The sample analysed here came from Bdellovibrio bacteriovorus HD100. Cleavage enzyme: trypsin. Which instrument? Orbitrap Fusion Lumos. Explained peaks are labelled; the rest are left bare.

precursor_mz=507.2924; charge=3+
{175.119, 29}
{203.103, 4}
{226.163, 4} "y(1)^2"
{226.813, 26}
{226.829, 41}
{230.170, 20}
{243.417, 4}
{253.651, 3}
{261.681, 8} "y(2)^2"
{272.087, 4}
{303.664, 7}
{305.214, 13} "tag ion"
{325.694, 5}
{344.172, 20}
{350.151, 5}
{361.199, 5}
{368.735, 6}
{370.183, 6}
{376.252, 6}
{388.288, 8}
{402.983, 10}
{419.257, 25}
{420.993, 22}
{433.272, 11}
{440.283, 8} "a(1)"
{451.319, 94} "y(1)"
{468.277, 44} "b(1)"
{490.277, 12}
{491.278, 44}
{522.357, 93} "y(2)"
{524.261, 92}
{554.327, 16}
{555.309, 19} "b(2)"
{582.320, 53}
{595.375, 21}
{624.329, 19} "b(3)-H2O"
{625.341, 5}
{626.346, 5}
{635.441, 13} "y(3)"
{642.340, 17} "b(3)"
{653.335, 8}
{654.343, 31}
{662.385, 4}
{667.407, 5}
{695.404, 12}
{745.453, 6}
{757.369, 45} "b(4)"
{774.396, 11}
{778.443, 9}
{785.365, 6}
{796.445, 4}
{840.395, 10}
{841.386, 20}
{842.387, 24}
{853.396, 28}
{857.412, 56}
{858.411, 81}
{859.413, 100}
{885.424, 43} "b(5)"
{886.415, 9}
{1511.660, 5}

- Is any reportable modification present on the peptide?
  Yes - a TMTpro tag on the N-terminus and a TMTpro tag on K8.

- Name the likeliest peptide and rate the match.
  [TMTpro]-YSSDQLAK[TMTpro] [99%]

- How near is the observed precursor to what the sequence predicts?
  Computed m/z 507.2919, giving +1.0 ppm error.

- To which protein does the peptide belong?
  Phosphoglycerol transferase (Bd2574, Q6MK39), residues 537 to 544.